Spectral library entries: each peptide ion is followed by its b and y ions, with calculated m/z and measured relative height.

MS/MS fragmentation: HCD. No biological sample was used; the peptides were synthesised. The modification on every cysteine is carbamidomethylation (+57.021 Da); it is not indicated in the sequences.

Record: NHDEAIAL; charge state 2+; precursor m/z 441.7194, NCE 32
132.102 682 y1
203.139 421 y2
252.109 360 b2
367.136 158 b3
496.179 386 b4
567.216 999 b5
680.300 309 b6
751.337 90 b7

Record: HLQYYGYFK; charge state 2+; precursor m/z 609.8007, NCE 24
147.113 173 y1
251.150 927 b2
294.181 219 y2
379.209 88 b3
457.245 29 y3
463.214 11 b7++
514.266 78 y4
541.271 16 y8++
542.272 60 b4
677.329 109 y5
705.336 56 b5
762.357 114 b6
840.393 229 y6
925.420 273 b7
968.451 999 y7
1072.489 178 b8
1081.535 434 y8

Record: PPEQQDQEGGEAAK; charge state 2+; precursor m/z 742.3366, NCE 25
147.113 259 y1
218.150 195 y2
289.187 283 y3
324.155 87 b3
532.273 193 y6
693.810 999 y13++
695.299 423 b6
789.374 365 y8
952.401 233 b8
1195.486 184 b11
1266.523 131 b12
1337.560 192 b13

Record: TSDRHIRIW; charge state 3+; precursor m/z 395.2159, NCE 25
189.087 32 b2
205.097 50 y1
294.187 34 y4++
299.141 46 b5++
304.114 11 b3
318.181 19 y2
362.716 23 y5++
433.733 52 b7++
440.767 153 y6++
474.282 57 y3
490.275 70 b8++
498.280 357 y7++
541.796 999 y8++
587.366 87 y4
597.274 37 b5
724.425 23 y5

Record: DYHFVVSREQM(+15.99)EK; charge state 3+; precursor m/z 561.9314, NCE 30
147.113 261 y1
276.155 43 y2
279.098 29 b2
416.156 383 b3
423.191 28 y3
462.216 28 y7++
502.751 17 b8++
511.750 119 y8++
561.285 960 y9++
563.225 87 b4
631.302 43 b10++
634.819 999 y10++
703.348 453 y11++
704.819 48 b11++
761.362 18 b6
769.341 57 b12++
923.425 18 y7
1022.494 24 y8

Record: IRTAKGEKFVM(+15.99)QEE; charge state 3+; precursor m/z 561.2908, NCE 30
148.060 863 y1
270.192 62 b2
277.103 138 y2
285.690 54 b5++
314.200 40 b6++
371.240 27 b3
378.722 106 b7++
405.162 107 y3
442.769 210 b8++
516.303 208 b9++
552.197 64 y4
565.838 819 b10++
570.372 227 b5
639.355 877 b11++
703.385 999 b12++
756.436 88 b7
767.906 649 b13++
884.531 56 b8

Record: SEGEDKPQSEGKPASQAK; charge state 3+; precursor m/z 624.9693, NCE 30
147.113 55 y1
217.082 465 b2
218.150 27 y2
274.103 72 b3
301.169 59 y6++
393.727 65 y8++
403.146 33 b4
433.241 23 y4
501.764 27 y10++
518.173 49 b5
601.330 653 y6
614.320 240 y12++
636.789 26 b12++
646.268 38 b6
678.367 86 y13++
735.881 158 y14++
786.447 69 y8
800.402 120 y15++
828.913 999 y16++
871.379 72 b8
893.434 39 y17++
958.411 32 b9
1002.521 27 y10
1087.454 69 b10
1144.475 53 b11
1227.633 67 y12

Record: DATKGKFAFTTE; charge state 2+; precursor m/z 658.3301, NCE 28
148.060 299 y1
187.071 316 b2
249.108 999 y2
288.119 231 b3
350.156 268 y3
374.703 13 b7++
410.222 20 b8++
416.214 59 b4
473.235 51 b5
483.756 52 b9++
497.224 86 y4
514.774 142 y9++
534.280 173 b10++
565.298 266 y10++
568.261 40 y5
584.803 215 b11++
600.817 168 y11++
601.330 181 b6
715.330 26 y6
748.399 104 b7
819.436 227 b8
843.425 35 y7
900.446 380 y8
966.504 321 b9
1028.541 143 y9
1067.552 208 b10
1129.589 56 y10
1168.600 22 b11

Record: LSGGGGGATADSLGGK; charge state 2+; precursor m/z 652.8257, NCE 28
147.113 115 y1
201.123 507 b2
204.134 77 y2
258.145 137 b3
261.156 269 y3
315.166 85 b4
372.188 55 b5
374.240 61 y4
461.272 155 y5
495.746 55 y12++
524.257 89 y13++
552.768 474 y14++
576.299 310 y6
647.336 332 y7
748.384 591 y8
819.421 239 y9
876.442 333 y10
933.464 327 y11
990.485 284 y12
1047.506 269 y13
1104.528 999 y14

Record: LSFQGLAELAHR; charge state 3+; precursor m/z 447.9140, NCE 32
156.593 22 y2++
175.119 296 y1
192.111 26 y3++
201.123 200 b2
248.653 55 y4++
312.178 261 y2
313.174 61 y5++
348.693 133 y6++
383.215 540 y3
405.235 41 y7++
433.746 163 y8++
476.250 10 b4
496.299 614 y4
497.775 102 y9++
533.272 60 b5
571.309 70 y10++
614.825 75 y11++
625.342 503 y5
696.379 912 y6
717.393 8 b7
809.463 193 y7
846.436 12 b8
866.484 999 y8
994.543 152 y9